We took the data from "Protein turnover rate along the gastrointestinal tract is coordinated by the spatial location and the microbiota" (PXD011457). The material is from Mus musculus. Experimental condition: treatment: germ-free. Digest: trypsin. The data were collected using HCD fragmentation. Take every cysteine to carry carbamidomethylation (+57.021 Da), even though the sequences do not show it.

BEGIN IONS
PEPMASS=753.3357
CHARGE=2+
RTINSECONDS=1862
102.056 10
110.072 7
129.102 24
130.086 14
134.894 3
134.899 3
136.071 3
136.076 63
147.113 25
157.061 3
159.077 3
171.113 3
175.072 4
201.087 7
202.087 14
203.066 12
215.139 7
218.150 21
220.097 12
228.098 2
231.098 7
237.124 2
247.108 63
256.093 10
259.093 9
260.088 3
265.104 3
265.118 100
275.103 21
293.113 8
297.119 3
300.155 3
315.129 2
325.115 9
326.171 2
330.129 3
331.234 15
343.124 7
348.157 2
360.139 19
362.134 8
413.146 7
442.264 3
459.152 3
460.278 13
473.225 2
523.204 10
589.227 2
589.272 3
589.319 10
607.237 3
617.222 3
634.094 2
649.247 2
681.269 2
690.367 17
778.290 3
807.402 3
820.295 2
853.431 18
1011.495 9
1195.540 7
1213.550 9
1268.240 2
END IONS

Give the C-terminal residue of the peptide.
Lysine, symbol K.

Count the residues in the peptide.
13 amino acid residues.

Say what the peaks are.
y1 +K at 147.113; y2 +A at 218.150; y3 +I at 331.234; y4 +E at 460.278; y5 +E at 589.319; y6 +T at 690.367; y7 +Y at 853.431; y9 +GT at 1011.495; y11 +SD at 1213.550; b2 +EY at 293.113; y1-H2O at 129.102; y1-NH3 at 130.086; y4-H2O at 442.264; y11-H2O at 1195.540; b2-H2O at 275.103; b3-H2O at 362.134; a1 at 102.056; a2 at 265.118; int. GT at 159.077; int. SD-CO at 175.072; int. SD at 203.066; int. TE at 231.098; int. EE at 259.093; int. SDG at 260.088; int. TEE at 360.139; int. TEEI at 473.225; int. YTEE at 523.204; imm(Y) at 136.076

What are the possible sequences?
EYSDGTYTEEIAK, probability 0.99

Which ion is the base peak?
The peak at m/z 265.118 is the ion a2, which here means the first 2 residues (EY), charge 1+, minus CO.

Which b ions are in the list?
b2.

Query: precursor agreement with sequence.
With a calculated m/z of 753.3357, the error comes to -0.1 ppm.

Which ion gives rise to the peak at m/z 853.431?
Assignment for m/z 853.431: y7, i.e. the last 7 residues (YTEEIAK), charge 1+.